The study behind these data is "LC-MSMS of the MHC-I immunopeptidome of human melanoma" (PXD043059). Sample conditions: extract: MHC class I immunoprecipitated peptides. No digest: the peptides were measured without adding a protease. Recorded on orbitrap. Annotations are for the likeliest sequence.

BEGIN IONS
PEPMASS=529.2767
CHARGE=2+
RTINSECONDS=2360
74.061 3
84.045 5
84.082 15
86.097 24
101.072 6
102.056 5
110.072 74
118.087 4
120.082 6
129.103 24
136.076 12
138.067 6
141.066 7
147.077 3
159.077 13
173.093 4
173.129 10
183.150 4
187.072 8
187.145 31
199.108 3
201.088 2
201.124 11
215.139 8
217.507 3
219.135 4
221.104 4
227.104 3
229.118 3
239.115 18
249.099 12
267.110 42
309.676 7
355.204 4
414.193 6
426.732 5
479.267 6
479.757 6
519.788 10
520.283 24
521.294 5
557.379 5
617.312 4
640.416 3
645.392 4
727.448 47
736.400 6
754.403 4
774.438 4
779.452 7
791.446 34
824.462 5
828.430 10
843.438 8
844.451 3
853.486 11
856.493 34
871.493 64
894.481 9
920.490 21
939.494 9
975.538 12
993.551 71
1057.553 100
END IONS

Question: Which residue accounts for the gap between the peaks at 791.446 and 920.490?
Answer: The spacing of 129.044 matches glutamate (E), whose residue mass is 129.043.

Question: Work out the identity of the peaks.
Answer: 118.087 (y_1 +V); 557.379 (y_5); 791.446 (y_7 +SM[Oxidation]); 920.490 (y_8 +E); 267.110 (b_2 +HE); 414.193 (b_7++); 640.416 (y_6-CH4SO); 727.448 (y_7-CH4SO); 856.493 (y_8-CH4SO); 249.099 (b_2-H2O); 239.115 (a_2); 1057.553 (prec); 84.045 (imm. E-H2O); 86.097 (imm. L/I); 102.056 (imm. E); 110.072 (imm. H)

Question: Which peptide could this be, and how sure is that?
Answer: HESM[Oxidation]AVRLV [0.99]

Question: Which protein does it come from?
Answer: Kinetochore-associated protein 1 (KNTC1, P50748), residues 1956 to 1964.

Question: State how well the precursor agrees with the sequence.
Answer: Error in ppm: +0.2 (calculated m/z 529.2766).

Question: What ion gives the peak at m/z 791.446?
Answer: The peak at m/z 791.446 is y_7: the last 7 residues (SMAVRLV), charge 1+.